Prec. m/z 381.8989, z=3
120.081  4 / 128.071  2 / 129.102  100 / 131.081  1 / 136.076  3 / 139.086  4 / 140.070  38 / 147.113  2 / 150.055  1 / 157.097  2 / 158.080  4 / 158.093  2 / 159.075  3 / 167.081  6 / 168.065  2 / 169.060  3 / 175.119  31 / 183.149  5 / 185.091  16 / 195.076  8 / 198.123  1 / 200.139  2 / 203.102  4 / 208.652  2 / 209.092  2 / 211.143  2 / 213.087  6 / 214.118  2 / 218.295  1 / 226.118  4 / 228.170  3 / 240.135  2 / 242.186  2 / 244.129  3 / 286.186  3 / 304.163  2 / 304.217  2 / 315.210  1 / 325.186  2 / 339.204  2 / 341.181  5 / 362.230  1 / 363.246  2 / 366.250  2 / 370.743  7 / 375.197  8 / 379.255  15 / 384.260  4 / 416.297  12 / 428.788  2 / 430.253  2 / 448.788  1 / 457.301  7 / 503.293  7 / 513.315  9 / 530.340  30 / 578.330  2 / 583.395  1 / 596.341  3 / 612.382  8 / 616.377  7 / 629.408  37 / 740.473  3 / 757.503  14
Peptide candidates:
1. ETGVKVNLKR [high, 99%]
Modified residues: none | Elemental formula: C49H90N16O15 | Precursor mass error: -2.0 ppm | Share of listed intensity explained: 66% | Cleavages seen: 7 of 9 | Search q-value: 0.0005 | Order taken from the database: E1-T2, L8-K9
Ions assigned:
| m/z | ion |
|---|---|
| 175.119 | y1 |
| 416.297 | y3 |
| 208.652 | y3++ |
| 530.340 | y4 |
| 629.408 | y5 |
| 315.210 | y5++ |
| 757.503 | y6 |
| 379.255 | y6++ |
| 428.788 | y7++ |
| 457.301 | y8++ |
| 158.093 | y1-NH3 |
| 286.186 | y2-NH3 |
| 200.139 | y3-NH3++ |
| 513.315 | y4-NH3 |
| 612.382 | y5-NH3 |
| 740.473 | y6-NH3 |
| 370.743 | y6-NH3++ |
| 448.788 | y8-NH3++ |
| 213.087 | b2-H2O |
| 596.341 | b6-H2O |
| 203.102 | a2 |
| 129.102 | internal GV-CO |
| 131.081 | internal TG-CO |
| 157.097 | internal GV |
| 159.075 | internal TG |
| 214.118 | internal VN |
| 228.170 | internal VK |
| 242.186 | internal LK |
| 384.260 | internal GVKV |

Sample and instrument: Proteins were proteolysed with trypsin. Fragment spectra were generated by HCD and measured on Q Exactive.